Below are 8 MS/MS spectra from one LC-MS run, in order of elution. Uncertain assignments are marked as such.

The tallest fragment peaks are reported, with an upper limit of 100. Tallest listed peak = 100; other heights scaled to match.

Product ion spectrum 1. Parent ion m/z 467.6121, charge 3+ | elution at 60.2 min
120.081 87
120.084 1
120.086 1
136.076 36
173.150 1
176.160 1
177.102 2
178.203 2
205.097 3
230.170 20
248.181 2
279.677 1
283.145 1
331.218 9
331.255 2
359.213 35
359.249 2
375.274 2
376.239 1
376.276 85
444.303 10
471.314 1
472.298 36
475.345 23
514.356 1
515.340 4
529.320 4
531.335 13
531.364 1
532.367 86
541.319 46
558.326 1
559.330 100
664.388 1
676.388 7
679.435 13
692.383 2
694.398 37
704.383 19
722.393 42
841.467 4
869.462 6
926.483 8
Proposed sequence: [TMT6plex]-EISYFGVK[TMT6plex]
Conf.: likely, 65%
Lower-ranked matches: [TMT6plex]-ELSYFGVK[TMT6plex] (long shot, 30%)
Ions assigned (top candidate):
| m/z | ion |
|---|---|
| 120.081 | imm F |
| 136.076 | imm Y |
| 177.102 | int. FG-CO |
| 205.097 | int. FG |
| 230.170 | cleaved tag |
| 331.218 | a1 |
| 359.213 | b1 |
| 359.249 | y1-NH3 |
| 376.276 | y1 |
| 444.303 | a2 |
| 472.298 | b2 |
| 475.345 | y2 |
| 514.356 | y3-H2O |
| 515.340 | y3-NH3 |
| 531.335 | a3 |
| 532.367 | y3 |
| 541.319 | b3-H2O |
| 559.330 | b3 |
| 679.435 | y4 |
| 694.398 | a4 |
| 704.383 | b4-H2O |
| 722.393 | b4 |
| 841.467 | a5 |
| 869.462 | b5 |
| 926.483 | b6 |

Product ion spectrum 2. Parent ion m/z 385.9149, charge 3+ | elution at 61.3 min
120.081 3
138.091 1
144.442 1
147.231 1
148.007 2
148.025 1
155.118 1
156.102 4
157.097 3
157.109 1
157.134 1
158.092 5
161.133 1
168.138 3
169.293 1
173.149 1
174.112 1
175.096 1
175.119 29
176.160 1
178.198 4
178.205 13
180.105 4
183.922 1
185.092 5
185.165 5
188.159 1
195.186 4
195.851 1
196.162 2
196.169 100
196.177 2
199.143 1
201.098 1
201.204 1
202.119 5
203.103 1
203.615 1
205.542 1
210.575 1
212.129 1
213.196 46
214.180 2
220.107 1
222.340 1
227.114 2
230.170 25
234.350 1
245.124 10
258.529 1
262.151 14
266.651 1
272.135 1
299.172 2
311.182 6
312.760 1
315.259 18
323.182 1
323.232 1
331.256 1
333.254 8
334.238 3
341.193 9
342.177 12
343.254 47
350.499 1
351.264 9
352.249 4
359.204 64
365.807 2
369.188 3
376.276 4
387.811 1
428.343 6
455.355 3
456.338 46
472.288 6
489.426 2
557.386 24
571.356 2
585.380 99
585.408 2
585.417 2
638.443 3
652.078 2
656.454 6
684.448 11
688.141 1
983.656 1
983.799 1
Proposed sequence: [TMT6plex]-LLEVIPSR
Conf.: near certain, 99%
Ions assigned:
| m/z | ion |
|---|---|
| 157.097 | int. PS-CO |
| 157.109 | y1-H2O |
| 158.092 | y1-NH3 |
| 175.119 | y1 |
| 180.105 | y3²⁺ |
| 185.092 | int. PS |
| 230.170 | cleaved tag |
| 245.124 | y2-NH3 |
| 262.151 | y2 |
| 315.259 | a1 |
| 341.193 | y3-H2O |
| 342.177 | y3-NH3 |
| 343.254 | b1 |
| 359.204 | y3 |
| 428.343 | a2 |
| 456.338 | b2 |
| 472.288 | y4 |
| 557.386 | a3 |
| 571.356 | y5 |
| 585.380 | b3 |
| 656.454 | a4 |
| 684.448 | b4 |

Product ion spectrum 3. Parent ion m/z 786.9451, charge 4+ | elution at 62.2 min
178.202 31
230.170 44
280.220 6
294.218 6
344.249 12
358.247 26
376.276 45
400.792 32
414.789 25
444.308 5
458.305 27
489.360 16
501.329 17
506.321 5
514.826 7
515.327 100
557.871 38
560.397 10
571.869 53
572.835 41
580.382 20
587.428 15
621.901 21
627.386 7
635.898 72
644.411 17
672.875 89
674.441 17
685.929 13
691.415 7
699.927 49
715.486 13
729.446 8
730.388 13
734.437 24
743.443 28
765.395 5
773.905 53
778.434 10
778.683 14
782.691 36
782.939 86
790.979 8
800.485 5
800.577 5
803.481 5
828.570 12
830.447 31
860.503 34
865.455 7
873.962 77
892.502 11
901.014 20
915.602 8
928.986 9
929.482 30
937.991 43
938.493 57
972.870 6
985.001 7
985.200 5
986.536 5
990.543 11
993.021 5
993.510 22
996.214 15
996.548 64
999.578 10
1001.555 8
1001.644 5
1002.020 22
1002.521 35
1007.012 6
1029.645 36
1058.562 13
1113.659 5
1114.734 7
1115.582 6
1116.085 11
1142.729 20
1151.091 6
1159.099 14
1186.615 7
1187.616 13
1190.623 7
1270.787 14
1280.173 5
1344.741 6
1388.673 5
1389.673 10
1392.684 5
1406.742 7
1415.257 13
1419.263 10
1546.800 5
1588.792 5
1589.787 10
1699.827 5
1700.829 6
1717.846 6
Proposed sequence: [TMT6plex]-K[TMT6plex]QISNLQQSISDAEQRGENALK[TMT6plex]
Conf.: near certain, 99%
Ions assigned:
| m/z | ion |
|---|---|
| 230.170 | cleaved tag |
| 294.218 | b1²⁺ |
| 358.247 | b2²⁺ |
| 376.276 | y1 |
| 414.789 | b3²⁺ |
| 458.305 | b4²⁺ |
| 489.360 | y2 |
| 506.321 | b5-H2O²⁺ |
| 515.327 | b5²⁺ |
| 560.397 | y3 |
| 571.869 | b6²⁺ |
| 572.835 | y8²⁺ |
| 587.428 | b1 |
| 627.386 | b7-NH3²⁺ |
| 635.898 | b7²⁺ |
| 672.875 | y10²⁺ |
| 674.441 | y4 |
| 691.415 | b8-NH3²⁺ |
| 699.927 | b8²⁺ |
| 715.486 | b2 |
| 730.388 | y11²⁺ |
| 734.437 | b9-H2O²⁺ |
| 743.443 | b9²⁺ |
| 765.395 | y12-NH3²⁺ |
| 773.905 | y12²⁺ |
| 782.691 | p-NH3⁴⁺ |
| 782.939 | p-NH3⁴⁺+i |
| 790.979 | b10-H2O²⁺ |
| 800.577 | a3 |
| 803.481 | y5 |
| 828.570 | b3 |
| 830.447 | y13²⁺ |
| 860.503 | y6 |
| 865.455 | y14-NH3²⁺ |
| 873.962 | y14²⁺ |
| 892.502 | b12-NH3²⁺ |
| 901.014 | b12²⁺ |
| 915.602 | b4 |
| 928.986 | y15-H2O²⁺ |
| 929.482 | y15-NH3²⁺ |
| 937.991 | y15²⁺ |
| 938.493 | y15²⁺+i |
| 993.021 | y16-H2O²⁺ |
| 993.510 | y16-NH3²⁺ |
| 999.578 | y7-NH3 |
| 1001.644 | a5 |
| 1002.020 | y16²⁺ |
| 1002.521 | y16²⁺+i |
| 1029.645 | b5 |
| 1058.562 | y17²⁺ |
| 1114.734 | a6 |
| 1115.582 | y18²⁺ |
| 1116.085 | y18²⁺+i |
| 1142.729 | b6 |
| 1159.099 | y19²⁺ |
| 1270.787 | b7 |
| 1344.741 | y10 |
| 1546.800 | y12 |

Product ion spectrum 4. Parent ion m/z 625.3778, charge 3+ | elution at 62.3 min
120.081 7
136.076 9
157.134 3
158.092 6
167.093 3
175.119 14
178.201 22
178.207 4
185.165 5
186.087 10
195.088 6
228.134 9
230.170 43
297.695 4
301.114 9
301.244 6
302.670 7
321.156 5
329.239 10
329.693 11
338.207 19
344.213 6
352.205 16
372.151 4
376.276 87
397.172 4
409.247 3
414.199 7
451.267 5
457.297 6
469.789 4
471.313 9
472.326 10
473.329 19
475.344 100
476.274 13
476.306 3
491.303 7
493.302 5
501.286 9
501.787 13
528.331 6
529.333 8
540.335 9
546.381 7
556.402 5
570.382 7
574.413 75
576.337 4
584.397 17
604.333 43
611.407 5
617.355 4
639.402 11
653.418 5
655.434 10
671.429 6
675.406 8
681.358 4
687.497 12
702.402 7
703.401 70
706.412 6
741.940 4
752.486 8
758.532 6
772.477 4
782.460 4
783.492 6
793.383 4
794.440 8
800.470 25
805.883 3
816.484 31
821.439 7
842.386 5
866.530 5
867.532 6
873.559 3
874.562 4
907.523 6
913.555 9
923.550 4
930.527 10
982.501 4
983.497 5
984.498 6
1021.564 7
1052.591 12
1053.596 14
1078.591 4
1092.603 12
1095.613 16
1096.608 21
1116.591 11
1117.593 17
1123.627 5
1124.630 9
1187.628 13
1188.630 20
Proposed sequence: [TMT6plex]-VM[Oxidation]QVLNADAIVVK[TMT6plex]
Conf.: near certain, 99%
Ions assigned:
| m/z | ion |
|---|---|
| 158.092 | int. NA-CO |
| 186.087 | int. NA |
| 228.134 | int. QV |
| 230.170 | cleaved tag |
| 301.114 | int. NAD |
| 301.244 | a1 |
| 329.239 | b1 |
| 372.151 | int. NADA |
| 376.276 | y1 |
| 414.199 | int. LNAD |
| 475.344 | y2 |
| 476.274 | b2 |
| 540.335 | b3-CH4SO |
| 556.402 | y3-H2O |
| 574.413 | y3 |
| 576.337 | a3 |
| 604.333 | b3 |
| 639.402 | b4-CH4SO |
| 675.406 | a4 |
| 687.497 | y4 |
| 703.401 | b4 |
| 752.486 | b5-CH4SO |
| 758.532 | y5 |
| 816.484 | b5 |
| 866.530 | b6-CH4SO |
| 867.532 | b6-CH4SO+i |
| 873.559 | y6 |
| 874.562 | y6+i |
| 930.527 | b6 |
| 1052.591 | b8-CH4SO |
| 1053.596 | b8-CH4SO+i |
| 1116.591 | b8 |
| 1123.627 | b9-CH4SO |
| 1187.628 | b9 |
Another precursor seems to contribute: [TMT6plex]-NILTEIYR/2 at m/z 625.87, with y1 175.119, y3 451.267, b2 457.297, b3 570.382, b4 671.429, y5 681.358, y6 794.440, b5 800.470, y7 907.523, b6 913.555

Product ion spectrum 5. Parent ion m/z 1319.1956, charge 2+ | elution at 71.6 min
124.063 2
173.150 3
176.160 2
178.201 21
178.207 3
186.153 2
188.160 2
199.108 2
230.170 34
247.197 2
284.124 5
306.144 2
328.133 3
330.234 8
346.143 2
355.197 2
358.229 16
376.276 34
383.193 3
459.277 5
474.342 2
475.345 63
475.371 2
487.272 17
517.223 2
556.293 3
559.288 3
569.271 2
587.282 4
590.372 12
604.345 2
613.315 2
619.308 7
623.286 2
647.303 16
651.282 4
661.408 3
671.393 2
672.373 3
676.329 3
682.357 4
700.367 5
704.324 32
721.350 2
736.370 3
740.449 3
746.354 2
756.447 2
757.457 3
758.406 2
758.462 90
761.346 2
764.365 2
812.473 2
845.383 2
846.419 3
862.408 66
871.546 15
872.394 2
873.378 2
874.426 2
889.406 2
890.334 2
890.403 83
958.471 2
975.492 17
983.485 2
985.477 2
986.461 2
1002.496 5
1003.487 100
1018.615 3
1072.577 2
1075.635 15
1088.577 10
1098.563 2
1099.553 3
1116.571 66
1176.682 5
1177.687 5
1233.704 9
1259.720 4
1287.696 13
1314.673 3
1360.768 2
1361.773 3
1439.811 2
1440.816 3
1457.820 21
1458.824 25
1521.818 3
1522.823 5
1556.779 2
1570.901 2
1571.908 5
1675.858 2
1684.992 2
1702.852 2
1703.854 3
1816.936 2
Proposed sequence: [TMT6plex]-QEC[Carbamidomethyl]GWLLPTM[Oxidation]TGFLPADVK[TMT6plex]
Conf.: near certain, 99%
Ions assigned:
| m/z | ion |
|---|---|
| 199.108 | int. PT |
| 230.170 | cleaved tag |
| 284.124 | int. PAD |
| 306.144 | int. TGF |
| 328.133 | int. PTM[Oxidation]-H2O |
| 330.234 | a1 |
| 346.143 | int. PTM[Oxidation] |
| 358.229 | b1 |
| 376.276 | y1 |
| 383.193 | int. PADV |
| 459.277 | a2 |
| 475.345 | y2 |
| 487.272 | b2 |
| 517.223 | int. C[Carbamidomethyl]GWL |
| 590.372 | y3 |
| 619.308 | a3 |
| 647.303 | b3 |
| 651.282 | int. PTM[Oxidation]TGF |
| 661.408 | y4 |
| 676.329 | a4 |
| 704.324 | b4 |
| 740.449 | y5-H2O |
| 758.462 | y5 |
| 862.408 | a5 |
| 871.546 | y6 |
| 872.394 | b5-H2O |
| 873.378 | b5-NH3 |
| 890.403 | b5 |
| 975.492 | a6 |
| 985.477 | b6-H2O |
| 986.461 | b6-NH3 |
| 1003.487 | b6 |
| 1018.615 | y7 |
| 1075.635 | y8 |
| 1088.577 | a7 |
| 1098.563 | b7-H2O |
| 1099.553 | b7-NH3 |
| 1116.571 | b7 |
| 1176.682 | y9 |
| 1177.687 | y9+i |
| 1259.720 | y10-CH4SO |
| 1314.673 | b9 |
| 1360.768 | y11-CH4SO |
| 1361.773 | y11-CH4SO+i |
| 1457.820 | y12-CH4SO |
| 1458.824 | y12-CH4SO+i |
| 1521.818 | y12 |
| 1522.823 | y12+i |
| 1570.901 | y13-CH4SO |
| 1702.852 | b13-CH4SO |
| 1703.854 | b13-CH4SO+i |

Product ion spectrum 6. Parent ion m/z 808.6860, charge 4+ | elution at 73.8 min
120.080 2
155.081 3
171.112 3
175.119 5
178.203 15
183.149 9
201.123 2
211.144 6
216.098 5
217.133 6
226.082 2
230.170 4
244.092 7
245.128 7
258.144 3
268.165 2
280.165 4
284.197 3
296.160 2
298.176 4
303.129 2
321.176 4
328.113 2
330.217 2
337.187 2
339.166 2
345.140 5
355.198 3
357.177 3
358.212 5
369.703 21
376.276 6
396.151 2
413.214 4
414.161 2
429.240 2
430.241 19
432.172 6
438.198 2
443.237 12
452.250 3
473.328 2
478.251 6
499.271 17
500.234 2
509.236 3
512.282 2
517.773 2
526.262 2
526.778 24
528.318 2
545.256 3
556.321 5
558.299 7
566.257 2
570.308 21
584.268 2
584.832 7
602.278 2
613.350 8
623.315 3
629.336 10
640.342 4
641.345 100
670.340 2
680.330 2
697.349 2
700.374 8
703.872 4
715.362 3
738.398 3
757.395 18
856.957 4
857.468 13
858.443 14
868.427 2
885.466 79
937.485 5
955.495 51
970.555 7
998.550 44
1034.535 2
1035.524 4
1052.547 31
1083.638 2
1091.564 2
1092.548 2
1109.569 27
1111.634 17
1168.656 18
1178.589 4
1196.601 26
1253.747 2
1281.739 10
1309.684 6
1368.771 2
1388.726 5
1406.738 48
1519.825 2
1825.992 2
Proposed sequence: [TMT6plex]-GPDAAPFLLGLSTNELPLSGPPTGAAQPSAR
Conf.: near certain, 99%
Ions assigned:
| m/z | ion |
|---|---|
| 120.080 | imm F |
| 155.081 | int. GP |
| 171.112 | int. LG |
| 175.119 | y1 |
| 183.149 | int. LP-CO |
| 201.123 | int. LS |
| 211.144 | int. LP |
| 216.098 | int. TN |
| 217.133 | int. PF-CO |
| 226.082 | int. NE-H2O |
| 230.170 | cleaved tag |
| 244.092 | int. NE |
| 245.128 | int. PF |
| 258.144 | int. GLS |
| 280.165 | int. PLS-H2O |
| 284.197 | int. LLG |
| 296.160 | int. PPT |
| 298.176 | int. PLS |
| 303.129 | int. STN |
| 339.166 | int. SGPP |
| 345.140 | int. TNE |
| 355.198 | int. PLSG |
| 357.177 | int. NEL |
| 358.212 | int. PFL |
| 413.214 | y4-NH3 |
| 430.241 | y4 |
| 432.172 | int. STNE |
| 452.250 | int. PLSGP |
| 478.251 | y10²⁺ |
| 499.271 | b3 |
| 517.773 | y11-H2O²⁺ |
| 526.262 | int. PTGAAQ |
| 526.778 | y11²⁺ |
| 528.318 | int. PFLLG |
| 558.299 | y5 |
| 570.308 | b4 |
| 613.350 | a5 |
| 629.336 | y6 |
| 641.345 | b5 |
| 700.374 | y7 |
| 703.872 | y15²⁺ |
| 738.398 | b6 |
| 757.395 | y8 |
| 857.468 | a7 |
| 858.443 | y9 |
| 885.466 | b7 |
| 937.485 | y10-H2O |
| 955.495 | y10 |
| 970.555 | a8 |
| 998.550 | b8 |
| 1034.535 | y11-H2O |
| 1035.524 | y11-NH3 |
| 1052.547 | y11 |
| 1083.638 | a9 |
| 1091.564 | y12-H2O |
| 1092.548 | y12-NH3 |
| 1109.569 | y12 |
| 1111.634 | b9 |
| 1168.656 | b10 |
| 1178.589 | y13-H2O |
| 1196.601 | y13 |
| 1253.747 | a11 |
| 1281.739 | b11 |
| 1309.684 | y14 |
| 1368.771 | b12 |
| 1388.726 | y15-H2O |
| 1406.738 | y15 |
| 1519.825 | y16 |
| 1825.992 | b16 |

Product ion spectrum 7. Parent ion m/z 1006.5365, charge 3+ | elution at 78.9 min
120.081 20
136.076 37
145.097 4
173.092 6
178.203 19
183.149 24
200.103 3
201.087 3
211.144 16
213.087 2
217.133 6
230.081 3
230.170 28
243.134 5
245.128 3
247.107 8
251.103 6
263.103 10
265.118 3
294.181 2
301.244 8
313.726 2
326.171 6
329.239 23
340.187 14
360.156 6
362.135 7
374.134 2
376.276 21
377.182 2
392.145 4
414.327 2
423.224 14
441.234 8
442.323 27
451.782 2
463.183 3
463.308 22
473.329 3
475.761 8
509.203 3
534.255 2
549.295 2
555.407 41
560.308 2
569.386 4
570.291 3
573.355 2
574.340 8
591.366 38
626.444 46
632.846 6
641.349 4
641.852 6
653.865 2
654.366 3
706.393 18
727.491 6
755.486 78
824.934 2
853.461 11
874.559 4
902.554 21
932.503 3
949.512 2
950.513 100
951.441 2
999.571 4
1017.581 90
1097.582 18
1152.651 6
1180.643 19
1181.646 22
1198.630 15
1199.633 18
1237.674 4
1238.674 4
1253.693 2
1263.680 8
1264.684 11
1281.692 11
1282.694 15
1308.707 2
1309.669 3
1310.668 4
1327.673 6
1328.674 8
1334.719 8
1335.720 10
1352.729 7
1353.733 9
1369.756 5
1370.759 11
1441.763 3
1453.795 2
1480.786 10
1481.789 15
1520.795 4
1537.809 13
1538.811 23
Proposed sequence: [TMT6plex]-VILAEFDYTAQPLETFPFDQSK[TMT6plex]
Conf.: near certain, 99%
Ions assigned:
| m/z | ion |
|---|---|
| 120.081 | imm F |
| 136.076 | imm Y |
| 145.097 | int. TA-CO |
| 173.092 | int. TA |
| 183.149 | int. PL-CO |
| 200.103 | int. AQ |
| 201.087 | int. AE |
| 211.144 | int. PL |
| 217.133 | int. FP-CO |
| 230.170 | cleaved tag |
| 243.134 | int. LE |
| 245.128 | int. FP |
| 247.107 | int. YT-H2O |
| 263.103 | int. FD |
| 265.118 | int. YT |
| 301.244 | a1 |
| 329.239 | b1 |
| 340.187 | int. PLE |
| 360.156 | int. PFD |
| 374.134 | int. EFD-H2O |
| 376.276 | y1 |
| 392.145 | int. EFD |
| 414.327 | a2 |
| 441.234 | int. PLET |
| 442.323 | b2 |
| 463.183 | int. AEFD |
| 463.308 | y2 |
| 475.761 | y6²⁺ |
| 549.295 | y7²⁺ |
| 555.407 | b3 |
| 573.355 | y3-H2O |
| 574.340 | y3-NH3 |
| 591.366 | y3 |
| 626.444 | b4 |
| 706.393 | y4 |
| 727.491 | a5 |
| 755.486 | b5 |
| 853.461 | y5 |
| 874.559 | a6 |
| 902.554 | b6 |
| 932.503 | y6-H2O |
| 950.513 | y6 |
| 999.571 | b7-H2O |
| 1017.581 | b7 |
| 1097.582 | y7 |
| 1152.651 | a8 |
| 1180.643 | b8 |
| 1181.646 | b8+i |
| 1198.630 | y8 |
| 1199.633 | y8+i |
| 1253.693 | a9 |
| 1263.680 | b9-H2O |
| 1264.684 | b9-H2O+i |
| 1281.692 | b9 |
| 1282.694 | b9+i |
| 1309.669 | y9-H2O |
| 1310.668 | y9-H2O+i |
| 1327.673 | y9 |
| 1328.674 | y9+i |
| 1334.719 | b10-H2O |
| 1335.720 | b10-H2O+i |
| 1352.729 | b10 |
| 1353.733 | b10+i |
| 1480.786 | b11 |
| 1481.789 | b11+i |
| 1520.795 | y11-NH3 |
| 1537.809 | y11 |
| 1538.811 | y11+i |

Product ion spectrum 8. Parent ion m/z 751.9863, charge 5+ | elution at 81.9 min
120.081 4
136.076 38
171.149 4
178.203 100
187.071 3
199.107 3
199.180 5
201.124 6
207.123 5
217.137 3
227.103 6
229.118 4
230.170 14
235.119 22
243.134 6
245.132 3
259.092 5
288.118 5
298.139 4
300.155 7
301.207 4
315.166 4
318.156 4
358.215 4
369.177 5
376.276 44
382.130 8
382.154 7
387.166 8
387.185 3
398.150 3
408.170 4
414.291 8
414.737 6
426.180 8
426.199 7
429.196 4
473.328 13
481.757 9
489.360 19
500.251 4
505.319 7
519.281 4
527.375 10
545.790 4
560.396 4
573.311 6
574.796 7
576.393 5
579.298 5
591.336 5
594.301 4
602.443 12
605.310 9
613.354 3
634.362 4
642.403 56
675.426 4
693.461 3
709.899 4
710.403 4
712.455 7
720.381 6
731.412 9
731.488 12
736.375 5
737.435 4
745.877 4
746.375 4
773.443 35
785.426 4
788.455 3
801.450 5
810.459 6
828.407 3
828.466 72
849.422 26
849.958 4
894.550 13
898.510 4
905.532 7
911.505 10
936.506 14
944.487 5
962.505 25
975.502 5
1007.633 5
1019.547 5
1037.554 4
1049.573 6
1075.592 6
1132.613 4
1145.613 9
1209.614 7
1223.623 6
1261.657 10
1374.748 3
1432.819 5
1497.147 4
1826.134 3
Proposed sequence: [TMT6plex]-AIIDMYTEGVADLEIMILYYPHM[Oxidation]PPEEK[TMT6plex]
Conf.: near certain, 99%
Ions assigned:
| m/z | ion |
|---|---|
| 136.076 | imm Y |
| 230.170 | cleaved tag |
| 288.118 | int. TEG |
| 300.155 | int. ADL |
| 301.207 | b1 |
| 358.215 | int. IMI |
| 376.276 | y1 |
| 382.154 | int. PHM[Oxidation] |
| 387.185 | int. TEGV |
| 414.291 | b2 |
| 414.737 | y5²⁺ |
| 429.196 | int. ADLE |
| 505.319 | y2 |
| 527.375 | b3 |
| 573.311 | y8-CH4SO²⁺ |
| 605.310 | y8²⁺ |
| 634.362 | y3 |
| 642.403 | b4 |
| 731.412 | y4 |
| 773.443 | b5 |
| 810.459 | y5-H2O |
| 828.466 | y5 |
| 911.505 | y6-CH4SO |
| 936.506 | b6 |
| 975.502 | y6 |
| 1019.547 | b7-H2O |
| 1037.554 | b7 |
| 1145.613 | y8-CH4SO |
| 1209.614 | y8 |
| 1223.623 | b9 |

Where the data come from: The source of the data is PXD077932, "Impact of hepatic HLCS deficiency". Derived from Mus musculus. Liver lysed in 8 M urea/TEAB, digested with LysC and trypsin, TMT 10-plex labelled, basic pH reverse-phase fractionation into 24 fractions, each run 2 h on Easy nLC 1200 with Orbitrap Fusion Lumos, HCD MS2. Recorded for this sample: run type: fraction series; material: liver; genotype: Hlcs floxed; time: 24 h fasted; tmt mix: eGFP-injected control and iCre-injected Hlcs liver knockout; fraction: 9. Peptides were generated by digestion with trypsin. Note that the data were acquired on Orbitrap Fusion Lumos with HCD fragmentation.